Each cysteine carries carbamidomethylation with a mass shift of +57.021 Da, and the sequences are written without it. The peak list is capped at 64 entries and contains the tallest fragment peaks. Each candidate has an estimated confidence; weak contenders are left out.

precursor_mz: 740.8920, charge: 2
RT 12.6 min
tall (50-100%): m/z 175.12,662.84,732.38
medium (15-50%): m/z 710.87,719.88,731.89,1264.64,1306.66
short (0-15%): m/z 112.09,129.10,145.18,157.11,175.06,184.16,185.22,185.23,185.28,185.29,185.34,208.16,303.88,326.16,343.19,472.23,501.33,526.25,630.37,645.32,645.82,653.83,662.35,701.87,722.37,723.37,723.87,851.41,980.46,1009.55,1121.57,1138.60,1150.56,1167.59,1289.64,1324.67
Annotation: 175.12 (y1 +R) | 501.33 (y4 +AVR) | 630.37 (y5 +E) | 1009.55 (y8 +LHE) | 1138.60 (y9 +E) | 343.19 (b2 +WR) | 472.23 (b3 +E) | 722.37 (b5 +LH) | 851.41 (b6 +E) | 980.46 (b7 +E) | 526.25 (b8++ +A) | 1150.56 (b9 +V) | 1306.66 (b10 +R) | 653.83 (b10++) | 157.11 (y1-H2O) | 1121.57 (y9-NH3) | 326.16 (b2-NH3) | 1289.64 (b10-NH3) | 645.32 (b10-NH3++) | 731.89 (parent-H2O++) | 732.38 (parent-NH3++) | 112.09 (Imm-R-NH3) | 645.82 (b10-NH3++ isotope)
Proposed peptide: WRELHEEAVRR (high)
Chemical formula: C64H101N23O18
Precursor error: -0.0 ppm
Intensity explained: 60%
Neutral mass: 1479.769 Da

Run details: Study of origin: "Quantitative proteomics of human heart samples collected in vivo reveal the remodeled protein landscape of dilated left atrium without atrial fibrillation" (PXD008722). Source organism: Homo sapiens. Sample conditions: material: right atrium biopsy; clinical group: mitral valve regurgitation; fraction: 7. Digestion of the proteins employed trypsin. The measurements used Q Exactive as the mass spectrometer and HCD for fragmentation.